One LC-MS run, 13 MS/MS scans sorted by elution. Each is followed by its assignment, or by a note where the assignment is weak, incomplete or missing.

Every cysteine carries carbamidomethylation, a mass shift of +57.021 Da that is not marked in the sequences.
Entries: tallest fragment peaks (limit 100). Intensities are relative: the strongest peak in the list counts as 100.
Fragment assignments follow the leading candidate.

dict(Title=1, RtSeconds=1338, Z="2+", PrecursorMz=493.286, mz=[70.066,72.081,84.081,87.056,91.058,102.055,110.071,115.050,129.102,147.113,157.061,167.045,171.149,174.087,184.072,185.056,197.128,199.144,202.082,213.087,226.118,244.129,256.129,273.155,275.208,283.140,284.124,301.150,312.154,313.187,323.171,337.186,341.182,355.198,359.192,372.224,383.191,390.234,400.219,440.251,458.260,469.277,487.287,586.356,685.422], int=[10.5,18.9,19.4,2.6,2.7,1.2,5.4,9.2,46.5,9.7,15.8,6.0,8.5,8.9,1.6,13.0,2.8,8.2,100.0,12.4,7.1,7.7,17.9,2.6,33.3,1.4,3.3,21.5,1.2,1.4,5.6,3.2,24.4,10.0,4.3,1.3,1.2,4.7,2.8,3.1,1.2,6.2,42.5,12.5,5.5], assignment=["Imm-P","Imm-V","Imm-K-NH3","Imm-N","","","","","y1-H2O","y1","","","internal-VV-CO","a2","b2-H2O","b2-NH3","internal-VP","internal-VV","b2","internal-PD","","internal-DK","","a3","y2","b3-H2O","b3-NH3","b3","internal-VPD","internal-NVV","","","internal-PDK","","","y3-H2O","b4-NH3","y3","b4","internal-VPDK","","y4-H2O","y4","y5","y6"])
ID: SNVVVPDKK
Confidence: 0.99
Elemental formula: C43H76N12O14
Protein match: Transcriptional modulator WTM1 (WTM1, Q12363)
Position in protein: 41-49

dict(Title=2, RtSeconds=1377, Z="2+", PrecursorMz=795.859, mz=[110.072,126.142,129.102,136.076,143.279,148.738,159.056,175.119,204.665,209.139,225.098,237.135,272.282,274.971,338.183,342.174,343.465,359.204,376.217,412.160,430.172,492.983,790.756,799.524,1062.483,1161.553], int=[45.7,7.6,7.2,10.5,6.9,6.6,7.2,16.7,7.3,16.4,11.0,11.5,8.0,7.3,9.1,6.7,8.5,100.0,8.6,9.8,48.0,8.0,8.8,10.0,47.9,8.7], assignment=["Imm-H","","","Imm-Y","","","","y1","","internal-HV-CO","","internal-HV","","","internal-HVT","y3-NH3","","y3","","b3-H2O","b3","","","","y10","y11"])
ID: YEHVTSNANTDPSR
Confidence: 0.85
Next best: none of these, 0.15
Elemental formula: C65H99N21O26
Protein match: UBX domain-containing protein 1 (SHP1, P34223)
Position in protein: 375-388

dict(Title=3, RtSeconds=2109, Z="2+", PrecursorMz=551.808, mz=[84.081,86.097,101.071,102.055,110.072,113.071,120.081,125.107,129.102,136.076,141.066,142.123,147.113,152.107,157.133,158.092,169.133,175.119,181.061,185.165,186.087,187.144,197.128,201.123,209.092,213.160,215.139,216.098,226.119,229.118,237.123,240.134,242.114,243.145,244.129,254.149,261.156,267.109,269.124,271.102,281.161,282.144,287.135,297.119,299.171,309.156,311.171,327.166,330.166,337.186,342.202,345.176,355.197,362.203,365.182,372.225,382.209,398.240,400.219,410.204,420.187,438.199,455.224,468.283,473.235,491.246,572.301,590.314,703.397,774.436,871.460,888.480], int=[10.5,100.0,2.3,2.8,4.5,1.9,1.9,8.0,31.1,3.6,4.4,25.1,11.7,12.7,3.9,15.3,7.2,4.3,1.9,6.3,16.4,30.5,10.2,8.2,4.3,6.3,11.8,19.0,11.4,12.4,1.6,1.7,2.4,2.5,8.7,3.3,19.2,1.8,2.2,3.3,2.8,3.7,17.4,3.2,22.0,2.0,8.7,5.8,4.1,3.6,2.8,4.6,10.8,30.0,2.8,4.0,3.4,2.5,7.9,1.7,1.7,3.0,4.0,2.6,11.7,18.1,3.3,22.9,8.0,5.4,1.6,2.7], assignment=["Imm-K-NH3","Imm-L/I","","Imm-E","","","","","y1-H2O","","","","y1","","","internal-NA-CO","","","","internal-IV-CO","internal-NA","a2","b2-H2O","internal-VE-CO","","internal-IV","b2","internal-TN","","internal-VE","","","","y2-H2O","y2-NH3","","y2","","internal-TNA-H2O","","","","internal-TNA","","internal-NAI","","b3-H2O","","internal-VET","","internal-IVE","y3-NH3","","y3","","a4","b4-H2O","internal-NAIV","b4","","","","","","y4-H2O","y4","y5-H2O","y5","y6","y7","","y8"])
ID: LTNAIVETNK
Confidence: 0.99
Elemental formula: C47H83N13O17
Protein match: Elongation factor 3A (YEF3, P16521)
Position in protein: 133-142

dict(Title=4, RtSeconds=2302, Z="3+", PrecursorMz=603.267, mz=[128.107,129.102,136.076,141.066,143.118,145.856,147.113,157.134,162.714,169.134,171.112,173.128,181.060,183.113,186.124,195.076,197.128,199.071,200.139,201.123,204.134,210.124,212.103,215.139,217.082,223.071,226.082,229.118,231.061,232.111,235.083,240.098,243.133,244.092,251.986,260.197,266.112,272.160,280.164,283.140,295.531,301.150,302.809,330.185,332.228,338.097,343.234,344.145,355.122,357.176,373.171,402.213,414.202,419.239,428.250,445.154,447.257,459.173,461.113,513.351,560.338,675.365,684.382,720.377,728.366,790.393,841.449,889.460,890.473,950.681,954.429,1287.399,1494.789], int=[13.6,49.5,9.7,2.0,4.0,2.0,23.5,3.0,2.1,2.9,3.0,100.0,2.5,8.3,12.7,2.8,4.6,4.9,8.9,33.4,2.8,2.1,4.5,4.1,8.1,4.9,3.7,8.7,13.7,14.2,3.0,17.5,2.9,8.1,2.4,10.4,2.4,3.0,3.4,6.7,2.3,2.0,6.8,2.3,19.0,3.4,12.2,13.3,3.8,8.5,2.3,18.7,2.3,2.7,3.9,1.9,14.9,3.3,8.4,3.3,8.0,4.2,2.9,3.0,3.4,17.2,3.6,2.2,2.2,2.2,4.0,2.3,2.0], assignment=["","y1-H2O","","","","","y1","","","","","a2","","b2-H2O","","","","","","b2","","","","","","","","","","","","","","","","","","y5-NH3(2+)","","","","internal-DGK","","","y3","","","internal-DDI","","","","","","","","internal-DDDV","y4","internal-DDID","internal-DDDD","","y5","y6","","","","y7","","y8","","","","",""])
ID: SIEQDDDDVDDIDGKK as its M+1 isotope
Confidence: 0.99
Elemental formula: C72H115N19O35
Protein match: Protein CMS1 (CMS1, Q07897)
Position in protein: 39-54

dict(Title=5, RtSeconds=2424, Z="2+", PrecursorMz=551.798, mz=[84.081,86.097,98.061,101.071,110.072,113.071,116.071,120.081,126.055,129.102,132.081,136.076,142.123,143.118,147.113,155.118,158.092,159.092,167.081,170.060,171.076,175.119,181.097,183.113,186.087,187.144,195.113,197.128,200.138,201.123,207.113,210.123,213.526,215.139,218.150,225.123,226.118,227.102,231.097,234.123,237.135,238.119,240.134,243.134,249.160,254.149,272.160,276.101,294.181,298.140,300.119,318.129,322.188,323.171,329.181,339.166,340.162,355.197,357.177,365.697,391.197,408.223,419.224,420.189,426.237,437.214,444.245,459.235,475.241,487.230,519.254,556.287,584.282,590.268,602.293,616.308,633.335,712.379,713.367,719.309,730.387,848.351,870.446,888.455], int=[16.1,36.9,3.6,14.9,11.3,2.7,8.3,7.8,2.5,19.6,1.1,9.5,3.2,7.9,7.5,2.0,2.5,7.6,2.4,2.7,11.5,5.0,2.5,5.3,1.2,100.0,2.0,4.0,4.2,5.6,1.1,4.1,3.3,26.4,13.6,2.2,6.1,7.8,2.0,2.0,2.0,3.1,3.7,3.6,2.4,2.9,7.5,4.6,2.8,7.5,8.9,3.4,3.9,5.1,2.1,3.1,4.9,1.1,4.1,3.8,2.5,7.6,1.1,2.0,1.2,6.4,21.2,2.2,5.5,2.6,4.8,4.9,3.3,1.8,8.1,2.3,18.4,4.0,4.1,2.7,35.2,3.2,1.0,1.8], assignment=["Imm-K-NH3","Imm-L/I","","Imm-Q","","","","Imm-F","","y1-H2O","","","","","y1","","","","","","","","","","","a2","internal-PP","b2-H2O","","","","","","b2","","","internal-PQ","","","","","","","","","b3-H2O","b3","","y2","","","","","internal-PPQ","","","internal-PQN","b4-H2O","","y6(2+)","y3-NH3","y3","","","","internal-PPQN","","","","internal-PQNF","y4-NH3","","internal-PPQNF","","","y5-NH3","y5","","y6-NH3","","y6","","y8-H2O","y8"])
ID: TLGTPPQNFK
Confidence: 0.99
Elemental formula: C50H79N13O15
Protein match: Saccharopepsin (PEP4, P07267)
Position in protein: 96-105

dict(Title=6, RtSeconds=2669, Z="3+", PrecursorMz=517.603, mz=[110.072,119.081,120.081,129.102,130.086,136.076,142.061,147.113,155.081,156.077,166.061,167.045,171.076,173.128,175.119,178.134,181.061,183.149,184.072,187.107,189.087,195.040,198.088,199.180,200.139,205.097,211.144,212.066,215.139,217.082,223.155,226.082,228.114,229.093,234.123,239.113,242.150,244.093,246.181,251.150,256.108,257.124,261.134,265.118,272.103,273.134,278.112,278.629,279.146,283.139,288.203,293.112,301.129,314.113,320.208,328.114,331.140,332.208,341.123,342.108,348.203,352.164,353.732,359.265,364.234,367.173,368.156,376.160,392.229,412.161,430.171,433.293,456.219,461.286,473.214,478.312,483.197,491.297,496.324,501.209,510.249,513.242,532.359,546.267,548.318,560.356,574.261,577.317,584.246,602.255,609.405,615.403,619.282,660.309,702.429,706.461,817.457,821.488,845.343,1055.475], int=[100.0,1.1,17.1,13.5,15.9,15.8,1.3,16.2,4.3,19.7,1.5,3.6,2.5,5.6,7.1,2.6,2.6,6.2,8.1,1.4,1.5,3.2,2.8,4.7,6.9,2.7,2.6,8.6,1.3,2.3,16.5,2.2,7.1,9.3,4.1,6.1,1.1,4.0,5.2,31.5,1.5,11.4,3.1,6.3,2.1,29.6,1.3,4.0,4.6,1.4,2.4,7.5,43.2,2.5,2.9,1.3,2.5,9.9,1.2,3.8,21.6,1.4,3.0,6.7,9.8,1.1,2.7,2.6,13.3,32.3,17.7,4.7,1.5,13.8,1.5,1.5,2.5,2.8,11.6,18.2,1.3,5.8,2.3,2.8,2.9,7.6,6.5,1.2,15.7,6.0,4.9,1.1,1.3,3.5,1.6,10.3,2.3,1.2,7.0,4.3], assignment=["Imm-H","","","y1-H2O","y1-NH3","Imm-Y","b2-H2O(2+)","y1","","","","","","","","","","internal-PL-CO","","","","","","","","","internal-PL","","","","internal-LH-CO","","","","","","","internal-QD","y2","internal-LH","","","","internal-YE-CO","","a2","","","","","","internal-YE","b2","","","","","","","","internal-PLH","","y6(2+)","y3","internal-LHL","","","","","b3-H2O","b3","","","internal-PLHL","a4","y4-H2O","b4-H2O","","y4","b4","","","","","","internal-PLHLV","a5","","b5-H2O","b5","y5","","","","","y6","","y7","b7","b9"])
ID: HYEATQDPLHLVK
Confidence: 0.99
Elemental formula: C70H107N19O21
Protein match: Ribulose-phosphate 3-epimerase (RPE1, P46969)
Position in protein: 104-116

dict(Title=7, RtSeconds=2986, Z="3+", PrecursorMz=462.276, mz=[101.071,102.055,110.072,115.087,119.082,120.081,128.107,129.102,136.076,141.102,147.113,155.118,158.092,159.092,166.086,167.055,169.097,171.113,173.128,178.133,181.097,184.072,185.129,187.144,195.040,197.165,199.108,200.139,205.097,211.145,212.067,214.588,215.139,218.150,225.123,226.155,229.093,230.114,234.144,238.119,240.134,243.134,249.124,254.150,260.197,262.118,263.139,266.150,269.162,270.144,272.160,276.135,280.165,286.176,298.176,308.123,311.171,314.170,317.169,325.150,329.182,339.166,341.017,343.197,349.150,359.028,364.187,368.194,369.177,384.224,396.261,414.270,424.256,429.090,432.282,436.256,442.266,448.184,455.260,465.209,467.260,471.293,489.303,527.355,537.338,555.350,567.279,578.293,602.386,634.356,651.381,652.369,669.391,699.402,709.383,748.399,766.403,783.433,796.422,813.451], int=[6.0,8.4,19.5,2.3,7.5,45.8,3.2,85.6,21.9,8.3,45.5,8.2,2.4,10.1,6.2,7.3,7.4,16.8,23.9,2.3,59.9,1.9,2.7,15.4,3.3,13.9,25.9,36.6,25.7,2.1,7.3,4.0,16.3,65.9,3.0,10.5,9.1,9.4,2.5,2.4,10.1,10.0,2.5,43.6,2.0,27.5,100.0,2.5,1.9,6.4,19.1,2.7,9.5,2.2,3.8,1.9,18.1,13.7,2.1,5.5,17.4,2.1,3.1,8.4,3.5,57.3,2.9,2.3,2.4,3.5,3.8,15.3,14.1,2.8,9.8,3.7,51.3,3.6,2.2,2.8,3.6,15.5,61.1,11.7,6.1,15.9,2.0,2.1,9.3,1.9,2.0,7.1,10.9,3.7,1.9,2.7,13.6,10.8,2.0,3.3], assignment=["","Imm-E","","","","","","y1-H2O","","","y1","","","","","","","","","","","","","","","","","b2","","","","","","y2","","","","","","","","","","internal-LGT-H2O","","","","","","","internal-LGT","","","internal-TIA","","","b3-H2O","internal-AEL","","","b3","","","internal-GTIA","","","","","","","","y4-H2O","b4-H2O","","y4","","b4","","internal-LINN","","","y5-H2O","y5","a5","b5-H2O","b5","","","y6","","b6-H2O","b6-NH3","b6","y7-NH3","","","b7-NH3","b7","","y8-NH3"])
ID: KAELINNLGTIAK
Confidence: 0.99
Elemental formula: C61H109N17O19

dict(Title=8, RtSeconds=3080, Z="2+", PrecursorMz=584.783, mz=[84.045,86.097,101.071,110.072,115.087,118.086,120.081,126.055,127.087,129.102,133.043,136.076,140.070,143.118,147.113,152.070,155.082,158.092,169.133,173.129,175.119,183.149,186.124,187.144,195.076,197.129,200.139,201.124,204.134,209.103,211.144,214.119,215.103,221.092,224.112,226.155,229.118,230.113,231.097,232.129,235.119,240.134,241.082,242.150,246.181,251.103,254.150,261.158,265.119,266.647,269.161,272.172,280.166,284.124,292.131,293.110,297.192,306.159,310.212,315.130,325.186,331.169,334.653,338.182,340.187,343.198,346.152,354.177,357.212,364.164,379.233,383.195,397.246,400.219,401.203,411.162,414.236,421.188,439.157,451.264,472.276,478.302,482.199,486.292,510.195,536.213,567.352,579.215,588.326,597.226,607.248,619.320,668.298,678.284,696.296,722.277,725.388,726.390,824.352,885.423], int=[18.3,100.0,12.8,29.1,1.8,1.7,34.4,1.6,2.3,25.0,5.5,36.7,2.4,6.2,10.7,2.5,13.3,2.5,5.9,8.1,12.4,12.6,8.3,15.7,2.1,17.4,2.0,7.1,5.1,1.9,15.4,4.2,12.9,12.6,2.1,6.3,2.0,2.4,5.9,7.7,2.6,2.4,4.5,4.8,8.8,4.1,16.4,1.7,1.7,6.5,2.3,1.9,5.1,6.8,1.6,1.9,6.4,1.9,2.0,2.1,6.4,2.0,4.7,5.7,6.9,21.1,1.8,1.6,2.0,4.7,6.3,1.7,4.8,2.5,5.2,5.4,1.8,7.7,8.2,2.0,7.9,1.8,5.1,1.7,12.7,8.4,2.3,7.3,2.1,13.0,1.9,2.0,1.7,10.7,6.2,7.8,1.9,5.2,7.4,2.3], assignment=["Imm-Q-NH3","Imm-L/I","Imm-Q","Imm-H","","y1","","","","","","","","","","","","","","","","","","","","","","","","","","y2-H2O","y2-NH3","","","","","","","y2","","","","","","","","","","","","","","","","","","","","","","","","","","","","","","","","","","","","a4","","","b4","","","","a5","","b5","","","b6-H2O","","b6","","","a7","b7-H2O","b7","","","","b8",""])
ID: ADDHASVQINV
Confidence: 0.95
Elemental formula: C48H77N15O19

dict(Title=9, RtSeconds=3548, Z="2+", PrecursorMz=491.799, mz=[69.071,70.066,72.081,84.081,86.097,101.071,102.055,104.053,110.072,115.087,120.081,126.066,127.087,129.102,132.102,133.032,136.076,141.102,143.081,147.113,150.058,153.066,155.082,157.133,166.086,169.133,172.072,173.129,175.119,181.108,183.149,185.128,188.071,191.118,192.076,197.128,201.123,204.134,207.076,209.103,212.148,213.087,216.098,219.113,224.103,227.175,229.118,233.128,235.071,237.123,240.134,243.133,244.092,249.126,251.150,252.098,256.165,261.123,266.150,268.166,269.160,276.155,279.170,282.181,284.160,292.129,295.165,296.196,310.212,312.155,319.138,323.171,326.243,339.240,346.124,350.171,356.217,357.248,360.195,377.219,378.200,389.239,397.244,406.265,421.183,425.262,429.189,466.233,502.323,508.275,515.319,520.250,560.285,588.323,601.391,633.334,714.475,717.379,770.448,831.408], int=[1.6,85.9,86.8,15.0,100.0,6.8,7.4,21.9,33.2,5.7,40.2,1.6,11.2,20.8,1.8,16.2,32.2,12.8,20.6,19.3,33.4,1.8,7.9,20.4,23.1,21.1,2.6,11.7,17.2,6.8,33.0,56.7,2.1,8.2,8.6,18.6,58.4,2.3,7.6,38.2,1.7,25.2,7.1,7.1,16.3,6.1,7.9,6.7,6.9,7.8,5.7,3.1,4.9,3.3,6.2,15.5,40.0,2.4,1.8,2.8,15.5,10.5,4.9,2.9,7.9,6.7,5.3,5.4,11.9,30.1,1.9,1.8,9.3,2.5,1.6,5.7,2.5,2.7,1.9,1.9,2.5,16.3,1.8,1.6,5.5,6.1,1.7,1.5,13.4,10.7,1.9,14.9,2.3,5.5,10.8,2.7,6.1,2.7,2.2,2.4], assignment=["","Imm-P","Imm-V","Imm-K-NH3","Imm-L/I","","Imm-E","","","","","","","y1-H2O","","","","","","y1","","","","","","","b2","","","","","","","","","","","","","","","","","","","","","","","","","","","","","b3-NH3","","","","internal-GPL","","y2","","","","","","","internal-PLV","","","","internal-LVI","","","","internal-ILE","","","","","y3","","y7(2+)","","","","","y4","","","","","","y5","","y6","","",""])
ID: NGPLVILEK
Confidence: 0.90
Elemental formula: C45H79N11O13
Protein match: V-type proton ATPase subunit B (VMA2, P16140)
Position in protein: 35-43

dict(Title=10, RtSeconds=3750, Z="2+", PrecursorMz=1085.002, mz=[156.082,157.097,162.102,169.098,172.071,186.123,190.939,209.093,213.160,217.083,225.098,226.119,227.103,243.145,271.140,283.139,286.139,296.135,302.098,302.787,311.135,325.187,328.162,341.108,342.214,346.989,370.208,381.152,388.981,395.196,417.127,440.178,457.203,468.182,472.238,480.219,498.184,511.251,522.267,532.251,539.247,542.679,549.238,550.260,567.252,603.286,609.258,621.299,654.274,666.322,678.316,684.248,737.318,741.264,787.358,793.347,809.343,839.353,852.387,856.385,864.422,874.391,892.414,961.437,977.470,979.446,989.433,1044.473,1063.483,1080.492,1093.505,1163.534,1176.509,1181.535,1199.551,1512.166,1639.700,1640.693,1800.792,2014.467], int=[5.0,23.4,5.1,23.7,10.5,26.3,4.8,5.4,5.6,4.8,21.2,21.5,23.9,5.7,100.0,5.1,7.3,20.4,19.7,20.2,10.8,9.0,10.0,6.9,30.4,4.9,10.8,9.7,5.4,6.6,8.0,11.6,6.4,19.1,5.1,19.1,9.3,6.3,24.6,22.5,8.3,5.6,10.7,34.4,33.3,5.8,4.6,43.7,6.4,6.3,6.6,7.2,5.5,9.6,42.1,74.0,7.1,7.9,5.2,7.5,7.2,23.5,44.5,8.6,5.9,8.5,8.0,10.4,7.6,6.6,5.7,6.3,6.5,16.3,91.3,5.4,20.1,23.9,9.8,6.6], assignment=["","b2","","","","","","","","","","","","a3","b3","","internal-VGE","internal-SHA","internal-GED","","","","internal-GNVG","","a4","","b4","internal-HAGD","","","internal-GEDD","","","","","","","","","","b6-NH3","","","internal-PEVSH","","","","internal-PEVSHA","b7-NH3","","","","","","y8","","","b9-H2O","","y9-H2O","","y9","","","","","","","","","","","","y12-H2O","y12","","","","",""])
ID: VGNVGEDDAIPEVSHAGDVSTT
Confidence: 0.90
Elemental formula: C89H141N25O38
Protein match: Elongation factor 3A (YEF3, P16521)
Position in protein: 320-341

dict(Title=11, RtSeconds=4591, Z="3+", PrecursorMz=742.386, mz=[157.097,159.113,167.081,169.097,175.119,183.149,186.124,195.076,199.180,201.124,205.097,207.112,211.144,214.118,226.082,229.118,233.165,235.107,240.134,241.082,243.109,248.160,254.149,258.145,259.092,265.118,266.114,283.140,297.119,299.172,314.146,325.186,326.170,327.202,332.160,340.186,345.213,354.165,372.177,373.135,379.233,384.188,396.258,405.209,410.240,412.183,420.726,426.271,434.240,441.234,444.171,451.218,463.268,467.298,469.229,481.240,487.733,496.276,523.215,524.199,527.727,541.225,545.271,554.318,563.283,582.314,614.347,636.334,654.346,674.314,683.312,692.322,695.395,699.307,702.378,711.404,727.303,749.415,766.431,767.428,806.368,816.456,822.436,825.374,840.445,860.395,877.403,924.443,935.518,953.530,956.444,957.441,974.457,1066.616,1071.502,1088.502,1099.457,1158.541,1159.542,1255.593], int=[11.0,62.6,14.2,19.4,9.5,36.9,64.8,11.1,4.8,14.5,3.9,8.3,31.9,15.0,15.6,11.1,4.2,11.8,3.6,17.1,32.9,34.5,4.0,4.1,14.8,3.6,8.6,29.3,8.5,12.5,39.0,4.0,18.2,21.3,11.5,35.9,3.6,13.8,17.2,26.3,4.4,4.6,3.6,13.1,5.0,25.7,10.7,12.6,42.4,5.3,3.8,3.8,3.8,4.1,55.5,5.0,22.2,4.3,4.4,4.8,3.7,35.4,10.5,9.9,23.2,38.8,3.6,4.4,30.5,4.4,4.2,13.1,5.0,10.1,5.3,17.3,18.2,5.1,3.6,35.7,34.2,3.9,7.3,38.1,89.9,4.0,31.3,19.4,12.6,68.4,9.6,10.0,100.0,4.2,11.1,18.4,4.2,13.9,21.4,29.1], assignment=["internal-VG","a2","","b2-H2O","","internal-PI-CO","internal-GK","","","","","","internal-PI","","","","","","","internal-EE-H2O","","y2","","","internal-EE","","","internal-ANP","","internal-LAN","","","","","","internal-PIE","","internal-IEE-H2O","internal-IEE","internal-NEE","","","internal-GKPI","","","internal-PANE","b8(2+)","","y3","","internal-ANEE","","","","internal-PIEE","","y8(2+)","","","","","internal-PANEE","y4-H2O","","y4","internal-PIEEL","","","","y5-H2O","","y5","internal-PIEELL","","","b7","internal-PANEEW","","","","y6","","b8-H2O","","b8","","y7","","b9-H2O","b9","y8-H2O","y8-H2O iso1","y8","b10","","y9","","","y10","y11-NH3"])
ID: SVGKPIEELLANPANEEWTK
Confidence: 0.99
Elemental formula: C99H157N25O33
Protein match: Alanine--tRNA ligase, mitochondrial (ALA1, P40825)
Position in protein: 719-738

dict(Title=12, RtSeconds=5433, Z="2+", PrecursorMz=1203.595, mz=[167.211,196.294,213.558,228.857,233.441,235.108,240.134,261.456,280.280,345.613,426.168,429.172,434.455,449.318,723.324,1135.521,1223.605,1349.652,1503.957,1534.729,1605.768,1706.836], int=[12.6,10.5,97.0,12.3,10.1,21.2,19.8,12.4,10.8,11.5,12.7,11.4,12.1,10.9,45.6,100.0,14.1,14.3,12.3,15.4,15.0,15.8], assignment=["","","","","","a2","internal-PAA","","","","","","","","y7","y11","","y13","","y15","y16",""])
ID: DFVPAAVTANATIPSLDSSSEASR
Confidence: 0.90
Elemental formula: C102H164N28O39
Protein match: Ribonucleoside-diphosphate reductase large chain 1 (RNR1, P21524)
Position in protein: 790-813

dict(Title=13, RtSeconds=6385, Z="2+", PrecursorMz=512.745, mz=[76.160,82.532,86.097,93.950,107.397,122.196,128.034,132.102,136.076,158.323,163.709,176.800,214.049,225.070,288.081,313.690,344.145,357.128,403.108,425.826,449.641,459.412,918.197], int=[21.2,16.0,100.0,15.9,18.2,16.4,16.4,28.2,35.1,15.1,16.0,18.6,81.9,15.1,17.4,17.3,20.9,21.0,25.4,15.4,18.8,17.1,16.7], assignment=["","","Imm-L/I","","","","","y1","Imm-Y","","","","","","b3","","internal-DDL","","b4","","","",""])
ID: DGDDLIYTL
Confidence: 0.60
Next best: none of these, 0.40

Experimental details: The sample was sourced from Saccharomyces cerevisiae. Conditions of this sample: medium: YPD. Proteolytic enzyme: trypsin. Measured on Q Exactive HF.